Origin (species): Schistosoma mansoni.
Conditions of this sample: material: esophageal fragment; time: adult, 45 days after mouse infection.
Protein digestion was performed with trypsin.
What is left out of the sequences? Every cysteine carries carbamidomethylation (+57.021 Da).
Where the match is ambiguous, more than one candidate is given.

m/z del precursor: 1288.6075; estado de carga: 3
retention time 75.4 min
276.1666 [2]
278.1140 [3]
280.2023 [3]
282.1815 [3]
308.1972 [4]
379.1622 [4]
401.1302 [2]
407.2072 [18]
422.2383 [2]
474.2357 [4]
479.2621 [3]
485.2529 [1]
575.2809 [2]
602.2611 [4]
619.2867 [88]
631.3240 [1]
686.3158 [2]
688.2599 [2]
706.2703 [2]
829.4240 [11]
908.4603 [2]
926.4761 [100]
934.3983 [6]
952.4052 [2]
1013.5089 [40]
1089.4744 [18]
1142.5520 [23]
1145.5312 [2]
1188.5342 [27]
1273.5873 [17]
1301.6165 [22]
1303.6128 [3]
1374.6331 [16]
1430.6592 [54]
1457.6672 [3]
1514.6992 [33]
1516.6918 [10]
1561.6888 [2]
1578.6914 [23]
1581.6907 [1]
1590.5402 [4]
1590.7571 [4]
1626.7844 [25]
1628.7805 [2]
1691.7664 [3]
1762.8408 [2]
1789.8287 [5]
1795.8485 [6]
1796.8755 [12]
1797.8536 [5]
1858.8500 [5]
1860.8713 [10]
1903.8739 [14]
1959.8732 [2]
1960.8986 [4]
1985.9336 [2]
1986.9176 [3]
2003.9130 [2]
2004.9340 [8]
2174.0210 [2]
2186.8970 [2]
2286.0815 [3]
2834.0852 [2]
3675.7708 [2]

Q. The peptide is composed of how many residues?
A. 34 amino acid residues.

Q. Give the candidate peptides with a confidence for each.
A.
- DTDCITFVHVIEPVYNTPAIGM[+15.9949]TMESPPIPDMTR - 99%

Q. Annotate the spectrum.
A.
276.1666 y2
407.2072 y3
619.2867 y5
829.4240 y7
926.4761 y8
1013.5089 y9
1142.5520 y10
1273.5873 y11
1374.6331 y12
1578.6914 y14
1691.7664 y15
1960.8986 y18
706.2703 b6
952.4052 b8
1089.4744 b9
1188.5342 b10
1301.6165 b11
1430.6592 b12
1626.7844 b14
1789.8287 b15
1903.8739 b16
2004.9340 b17
2286.0815 b20
602.2611 y5-NH3
908.4603 y8-H2O
1457.6672 y13-CH4SO
1514.6992 y14-CH4SO
2174.0210 y20-CH4SO
688.2599 b6-H2O
934.3983 b8-H2O
1986.9176 b17-H2O
278.1140 internal-YN
282.1815 internal-PAI
308.1972 internal-PPI
379.1622 internal-YNT
474.2357 internal-PVYN
479.2621 internal-HVIE
485.2529 internal-TFVH
575.2809 internal-PVYNT

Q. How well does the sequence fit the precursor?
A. Theoretical m/z 1288.6048; mass error +2.1 ppm.

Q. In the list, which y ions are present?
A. y2, y3, y5, y7, y8, y9, y10, y11, y12, y14, y15 and y18.

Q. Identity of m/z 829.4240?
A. The m/z 829.4240 peak is y7, meaning the last 7 residues (PIPDMTR), charge 1+.

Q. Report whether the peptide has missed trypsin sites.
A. Zero.